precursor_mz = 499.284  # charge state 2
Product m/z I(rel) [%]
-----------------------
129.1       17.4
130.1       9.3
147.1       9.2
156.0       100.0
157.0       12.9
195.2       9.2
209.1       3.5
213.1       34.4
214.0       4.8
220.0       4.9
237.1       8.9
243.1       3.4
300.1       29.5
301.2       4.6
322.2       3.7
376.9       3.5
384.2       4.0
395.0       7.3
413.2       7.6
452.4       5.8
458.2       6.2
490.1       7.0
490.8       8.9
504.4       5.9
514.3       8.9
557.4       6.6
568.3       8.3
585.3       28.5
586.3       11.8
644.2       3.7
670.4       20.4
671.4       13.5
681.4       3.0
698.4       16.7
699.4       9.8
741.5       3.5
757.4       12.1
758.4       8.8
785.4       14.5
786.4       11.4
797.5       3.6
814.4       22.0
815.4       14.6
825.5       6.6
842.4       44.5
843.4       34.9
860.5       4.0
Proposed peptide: RMLLAISGH
Confidence: very high, 99%
Chemical formula: C43H76N14O11S
Bonds covered: 5 of 8
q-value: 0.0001
Observed mass: 996.553 Da
Residues the ladder does not order: R1-L4
Fragment ions: a1 at 129.1, y1 at 156.0, y2 at 213.1, y3 at 300.1, b3-NH3 at 384.2, y4 at 413.2, b4 at 514.3, a5 at 557.4, b5-NH3 at 568.3, b5 at 585.3, b5 isotope at 586.3, a6 at 670.4, b6-NH3 at 681.4, b6 at 698.4, b6 isotope at 699.4, a7 at 757.4, b7 at 785.4, a8 at 814.4, b8-NH3 at 825.5, b8 at 842.4

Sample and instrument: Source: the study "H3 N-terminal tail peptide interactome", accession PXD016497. The sample was prepared from Xenopus laevis. Conditions of this sample: material: egg extract; extract: biotinylated H3.3 N-terminal tail peptide pull-down, streptavidin beads. Proteolysis: trypsin. Spectra were acquired by HCD fragmentation; the instrument was Orbitrap Fusion. Fragments were measured at unit resolution, so match them within 0.5 m/z.